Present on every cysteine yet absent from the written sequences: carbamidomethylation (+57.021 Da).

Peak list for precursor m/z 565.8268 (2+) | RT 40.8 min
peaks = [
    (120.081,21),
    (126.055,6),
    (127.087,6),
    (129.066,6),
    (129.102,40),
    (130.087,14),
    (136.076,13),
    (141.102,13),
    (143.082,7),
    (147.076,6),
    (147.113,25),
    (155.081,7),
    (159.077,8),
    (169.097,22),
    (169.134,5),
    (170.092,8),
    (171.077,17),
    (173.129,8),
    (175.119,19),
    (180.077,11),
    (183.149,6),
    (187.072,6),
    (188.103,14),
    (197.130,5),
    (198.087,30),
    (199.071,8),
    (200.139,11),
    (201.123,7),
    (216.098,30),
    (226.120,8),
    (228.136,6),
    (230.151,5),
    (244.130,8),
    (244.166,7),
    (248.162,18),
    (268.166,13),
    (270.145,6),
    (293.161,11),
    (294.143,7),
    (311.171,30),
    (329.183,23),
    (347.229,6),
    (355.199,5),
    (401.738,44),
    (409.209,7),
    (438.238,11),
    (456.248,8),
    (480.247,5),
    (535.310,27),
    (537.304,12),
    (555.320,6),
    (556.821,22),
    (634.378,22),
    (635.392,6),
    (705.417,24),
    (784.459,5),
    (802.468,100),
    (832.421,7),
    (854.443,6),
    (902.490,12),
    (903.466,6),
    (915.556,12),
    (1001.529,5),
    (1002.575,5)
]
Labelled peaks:
129.102,y1-H2O
130.087,y1-NH3
141.102,int(PA-CO)
147.113,y1
169.097,int(PA)
173.129,int(SL-CO)
188.103,a2
198.087,b2-H2O
199.071,b2-NH3
201.123,int(SL)
216.098,b2
230.151,y2-H2O
248.162,y2
268.166,int(PAV)
311.171,b3-H2O
329.183,b3
347.229,y3
355.199,int(PAVS)
401.738,y8++
409.209,b4-NH3
456.248,int(PAVST)
480.247,b5-NH3
535.310,y5
556.821,parent-H2O++
634.378,y6
705.417,y7
784.459,y8-H2O
802.468,y8
915.556,y9
1002.575,y10
Peptide call: QSLPAVSTVTK
Confidence: high, 99%
Other contenders: none
Calculated mass: 1129.6343 Da
Cleavages seen: 9 of 10

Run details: The specimen is from Sporothrix sp. For digestion, trypsin was used. MS/MS on Orbitrap Exploris 480, fragmentation by HCD.